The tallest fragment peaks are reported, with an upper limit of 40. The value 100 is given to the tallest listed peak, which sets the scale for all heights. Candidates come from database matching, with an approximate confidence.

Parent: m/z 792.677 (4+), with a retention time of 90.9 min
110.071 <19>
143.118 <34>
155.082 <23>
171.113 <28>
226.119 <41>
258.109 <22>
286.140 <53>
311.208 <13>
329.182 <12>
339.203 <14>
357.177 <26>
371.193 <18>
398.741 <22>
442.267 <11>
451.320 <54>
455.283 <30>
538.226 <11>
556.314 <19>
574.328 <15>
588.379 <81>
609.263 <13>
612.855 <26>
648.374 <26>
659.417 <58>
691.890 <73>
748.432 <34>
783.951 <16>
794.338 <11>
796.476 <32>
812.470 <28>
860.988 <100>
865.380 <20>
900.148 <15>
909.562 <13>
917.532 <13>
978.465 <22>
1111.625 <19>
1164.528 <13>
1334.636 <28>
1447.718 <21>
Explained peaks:
451.320 → y1 +K[TMTpro]
588.379 → y2 +H
659.417 → y3 +A
796.476 → y4 +H
398.741 → y4^2+
909.562 → y5 +L
455.283 → y5^2+
1111.625 → y7 +SD
556.314 → y7^2+
612.855 → y8^2+ +L
648.374 → y9^2+ +A
691.890 → y10^2+ +S
748.432 → y11^2+ +L
783.951 → y12^2+ +A
860.988 → y14^2+ +PG
574.328 → y14^3+
917.532 → y15^2+ +L
900.148 → y24^3+
171.113 → b2 +VA
286.140 → b3 +D
357.177 → b4 +A
1334.636 → b14
1447.718 → b15 +L
143.118 → a2
329.182 → a4
155.082 → internal PG
226.119 → internal PGA
258.109 → internal ADA
339.203 → internal LPGA
371.193 → internal ADAL
110.071 → immonium H
Peptide call: VADALANAAGHLDDLPGALSALSDLHAHK[TMTpro]
Confidence: firm, 99%
Modified residues: a TMTpro tag on K29
Chemical formula: C132[13C]7H224N38[15N]2O44
Explained intensity: 87%
Backbone bonds with an ion: 17 of 28

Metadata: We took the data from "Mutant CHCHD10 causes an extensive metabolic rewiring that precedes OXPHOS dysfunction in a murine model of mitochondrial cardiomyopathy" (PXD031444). The sample is from Mus musculus. Sample details: material: heart. Cleaved with trypsin. Run on Orbitrap Fusion Lumos, fragmented with HCD.